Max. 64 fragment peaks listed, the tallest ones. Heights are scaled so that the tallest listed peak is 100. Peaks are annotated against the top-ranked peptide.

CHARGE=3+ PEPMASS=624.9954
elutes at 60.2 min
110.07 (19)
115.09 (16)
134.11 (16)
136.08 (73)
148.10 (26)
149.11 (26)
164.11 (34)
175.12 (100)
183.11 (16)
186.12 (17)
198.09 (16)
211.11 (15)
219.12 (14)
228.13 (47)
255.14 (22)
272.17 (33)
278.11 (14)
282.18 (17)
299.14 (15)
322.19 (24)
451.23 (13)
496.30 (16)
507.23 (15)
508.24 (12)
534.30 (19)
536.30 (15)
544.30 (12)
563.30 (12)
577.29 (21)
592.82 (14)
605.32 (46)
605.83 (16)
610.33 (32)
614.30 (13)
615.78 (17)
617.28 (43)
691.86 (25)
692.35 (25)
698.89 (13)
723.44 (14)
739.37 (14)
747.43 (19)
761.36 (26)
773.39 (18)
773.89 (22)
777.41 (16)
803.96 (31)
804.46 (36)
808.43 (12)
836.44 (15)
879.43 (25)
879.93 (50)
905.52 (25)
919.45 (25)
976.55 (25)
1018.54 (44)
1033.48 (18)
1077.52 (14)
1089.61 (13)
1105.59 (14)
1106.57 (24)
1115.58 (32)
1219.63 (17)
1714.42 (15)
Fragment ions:
- y(1) +R, 175.12
- y(2) +P, 272.17
- y(3)²⁺ +V, 186.12
- y(4) +Y, 534.30
- y(7) +GGK[Dimethyl], 804.46
- y(8) +T, 905.52
- y(9) +A, 976.55
- y(10) +E, 1105.59
- y(11) +N, 1219.63
- y(11)²⁺, 610.33
- y(12)²⁺ +Y, 691.86
- y(13)²⁺ +Y, 773.39
- y(2)-NH3, 255.14
- y(10)-H2O²⁺, 544.30
- b(7)-H2O, 879.43
- immonium Y, 136.08
- y(12)²⁺ M+1, 692.35
- y(13)²⁺ M+1, 773.89
Matches:
  [Dimethyl]-ISVYYNEATGGK[Dimethyl]YVPR 0.90
Modified residues: dimethylation on the N-terminus and dimethylation on K12 | Formula: C87H133N21O25 | Calculated monoisotopic mass: 1871.9781 Da | Precursor error: -7.3 ppm | Backbone bonds with an ion: 11 of 15 | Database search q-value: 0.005 | Source protein: Tubulin beta-5 chain (Tubb5, P99024) | Measured neutral mass: 1871.964 Da | Stretches of unproven order: I1-V3, G10-K12

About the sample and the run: The material is from Mus musculus. Experimental condition: strain: C57BL/6; material: primary cortical neurons (embryonic, 7 days in vitro); medium: neurobasal medium with B27; extract: N-terminal peptide enrichment (TAILS); fraction: fraction 1. Proteolysis: trypsin. Instrument = LTQ Orbitrap; fragmentation = HCD.